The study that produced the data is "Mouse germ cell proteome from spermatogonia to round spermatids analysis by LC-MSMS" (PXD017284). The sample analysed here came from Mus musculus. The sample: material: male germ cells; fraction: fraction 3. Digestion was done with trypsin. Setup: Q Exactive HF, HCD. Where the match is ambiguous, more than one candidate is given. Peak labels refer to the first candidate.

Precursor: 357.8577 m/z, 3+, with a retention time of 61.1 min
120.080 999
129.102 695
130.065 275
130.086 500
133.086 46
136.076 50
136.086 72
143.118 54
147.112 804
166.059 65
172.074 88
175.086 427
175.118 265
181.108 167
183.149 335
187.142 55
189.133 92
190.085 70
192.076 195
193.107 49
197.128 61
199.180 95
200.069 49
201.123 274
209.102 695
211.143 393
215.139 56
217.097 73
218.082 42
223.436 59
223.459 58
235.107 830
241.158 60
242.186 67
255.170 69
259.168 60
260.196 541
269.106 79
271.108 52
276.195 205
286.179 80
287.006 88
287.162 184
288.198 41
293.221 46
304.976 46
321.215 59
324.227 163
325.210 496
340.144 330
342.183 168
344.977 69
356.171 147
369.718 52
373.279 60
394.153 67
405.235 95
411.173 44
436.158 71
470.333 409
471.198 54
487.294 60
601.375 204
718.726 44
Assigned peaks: 120.080 is immonium F, 129.102 is y1-18, 130.086 is y1-17, 147.112 is y1, 187.142 is y3^2+, 235.107 is a2, 242.186 is y2-18, 260.196 is y2, 324.227 is internal PLL, 340.144 is internal AHM, 342.183 is internal MPL, 356.171 is internal FAH, 369.718 is y6^2+, 373.279 is y3, 405.235 is y7^2+, 470.333 is y4, 471.198 is b4, 601.375 is y5
Call: DFAHMPLLK
Conf.: very high
PTMs: none | Calculated monoisotopic mass: 1070.5583 Da | Mass error: -6.5 ppm | Matched intensity: 51% | Cleavages seen: 7 of 8 | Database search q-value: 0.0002 | Organism: Mus musculus | Neutral mass: 1070.551 Da | Order not shown by the fragments: D1-F2